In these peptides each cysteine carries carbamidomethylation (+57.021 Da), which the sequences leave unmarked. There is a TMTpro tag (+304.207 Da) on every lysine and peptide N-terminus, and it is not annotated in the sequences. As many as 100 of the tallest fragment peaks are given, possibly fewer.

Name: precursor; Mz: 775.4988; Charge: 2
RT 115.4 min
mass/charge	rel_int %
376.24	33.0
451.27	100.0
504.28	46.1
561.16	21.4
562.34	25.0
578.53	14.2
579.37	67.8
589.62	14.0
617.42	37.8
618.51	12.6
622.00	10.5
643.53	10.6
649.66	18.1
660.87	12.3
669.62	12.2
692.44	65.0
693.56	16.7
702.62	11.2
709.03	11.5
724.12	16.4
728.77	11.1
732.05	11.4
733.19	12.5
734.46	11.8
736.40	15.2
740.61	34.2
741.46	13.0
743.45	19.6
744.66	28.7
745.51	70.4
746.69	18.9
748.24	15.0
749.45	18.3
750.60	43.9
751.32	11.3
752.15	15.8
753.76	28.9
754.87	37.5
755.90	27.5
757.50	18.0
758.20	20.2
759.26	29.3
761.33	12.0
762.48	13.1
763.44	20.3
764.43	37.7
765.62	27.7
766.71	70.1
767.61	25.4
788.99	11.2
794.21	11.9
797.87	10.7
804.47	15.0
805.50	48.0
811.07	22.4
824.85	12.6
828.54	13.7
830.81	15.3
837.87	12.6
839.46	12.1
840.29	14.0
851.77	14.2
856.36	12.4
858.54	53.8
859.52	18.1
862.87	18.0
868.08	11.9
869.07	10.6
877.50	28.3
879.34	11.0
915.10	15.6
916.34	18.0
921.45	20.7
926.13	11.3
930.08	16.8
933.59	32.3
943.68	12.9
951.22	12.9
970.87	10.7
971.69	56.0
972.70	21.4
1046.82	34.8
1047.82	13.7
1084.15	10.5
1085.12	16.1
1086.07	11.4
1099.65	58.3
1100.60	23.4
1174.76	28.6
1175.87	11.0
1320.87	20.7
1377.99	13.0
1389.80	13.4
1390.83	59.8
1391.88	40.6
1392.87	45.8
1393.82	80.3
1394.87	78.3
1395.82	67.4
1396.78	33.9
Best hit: AQLQLLQK, confident, 99%
Mods: only the fixed ones | Molecular formula: C58[13C]14H126N14[15N]4O18 | Theoretical neutral mass: 1548.9849 Da | Error: -1.2 ppm | Explained intensity: 38% | Bonds covered: 7 of 7 | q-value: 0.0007 | Taxon: Homo sapiens | Neutral mass: 1548.983 Da
Matched peaks: 451.27 y1 | 745.51 b4 | 766.71 precursor-H2O²⁺ | 579.37 y2 | 692.44 y3 | 1099.65 b7 | 971.69 b6 | 858.54 b5 | 805.50 y4 | 504.28 b2 | 617.42 b3 | 1046.82 y6 | 376.24 b1 | 933.59 y5 | 1174.76 y7 | 562.34 y2-NH3 | 1100.60 b7+i | 972.70 b6+i | 746.69 b4+i | 859.52 b5+i | 693.56 y3+i | 1047.82 y6+i | 618.51 b3+i | 1175.87 y7+i

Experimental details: Taxonomy: Homo sapiens. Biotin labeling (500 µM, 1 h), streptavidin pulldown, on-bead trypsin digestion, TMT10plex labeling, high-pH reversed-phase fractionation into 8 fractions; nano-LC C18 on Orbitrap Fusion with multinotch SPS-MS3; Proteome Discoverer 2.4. Sample details: strain: HEK293A; material: cells; extract: streptavidin pulldown of biotinylated proteins; multiplexed conditions: Galphaq(Q209L)-TurboID, Galphaq(wild type)-TurboID, TurboID-CaaX control. Digestion of the proteins employed trypsin. Instrument and fragmentation method: Orbitrap Fusion, CID. Fragment tolerance: 0.5 m/z.